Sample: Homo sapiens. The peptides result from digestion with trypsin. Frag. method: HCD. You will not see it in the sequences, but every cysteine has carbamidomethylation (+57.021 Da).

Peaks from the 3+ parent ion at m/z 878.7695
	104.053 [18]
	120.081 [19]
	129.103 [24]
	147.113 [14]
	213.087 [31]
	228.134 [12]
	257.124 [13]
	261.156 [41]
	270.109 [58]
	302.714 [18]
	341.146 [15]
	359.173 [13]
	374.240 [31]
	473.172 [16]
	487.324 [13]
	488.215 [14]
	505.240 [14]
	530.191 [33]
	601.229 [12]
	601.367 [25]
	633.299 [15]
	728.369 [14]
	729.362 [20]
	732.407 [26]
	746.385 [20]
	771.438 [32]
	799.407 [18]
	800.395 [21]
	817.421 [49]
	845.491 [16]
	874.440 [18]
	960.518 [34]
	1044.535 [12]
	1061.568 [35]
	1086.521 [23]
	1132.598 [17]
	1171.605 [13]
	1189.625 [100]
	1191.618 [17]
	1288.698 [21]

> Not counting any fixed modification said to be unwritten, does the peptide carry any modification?
No reportable modification.

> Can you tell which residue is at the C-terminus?
K, lysine.

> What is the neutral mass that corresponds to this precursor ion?
Take the m/z, subtract 1.00728, multiply what remains by 3, and you get 2633.287 Da.

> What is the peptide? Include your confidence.
QQFTQLAGPDMEVGATDLMNILNK
Probability correct: 0.99
Close rivals: none close

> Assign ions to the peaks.
104.053 imm(M) | 120.081 imm(F) | 129.103 y1-H2O | 147.113 y1 | 213.087 internal PD | 228.134 internal NI | 257.124 b2 | 261.156 y2 | 270.109 internal GPD | 341.146 internal AGPD | 359.173 internal LMN | 374.240 y3 | 473.172 internal PDME | 487.324 y4 | 488.215 b4-NH3 | 505.240 b4 | 601.367 y5 | 633.299 b5 | 728.369 b6-H2O | 729.362 b6-NH3 | 732.407 y6 | 746.385 b6 | 799.407 b7-H2O | 800.395 b7-NH3 | 817.421 b7 | 845.491 y7 | 874.440 b8 | 960.518 y8 | 1044.535 y9-NH3 | 1061.568 y9 | 1086.521 b10 | 1132.598 y10 | 1171.605 y11-H2O | 1189.625 y11 | 1288.698 y12

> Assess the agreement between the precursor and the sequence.
theoretical_mz=878.7683; error=+1.4 ppm.

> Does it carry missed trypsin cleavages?
No missed sites.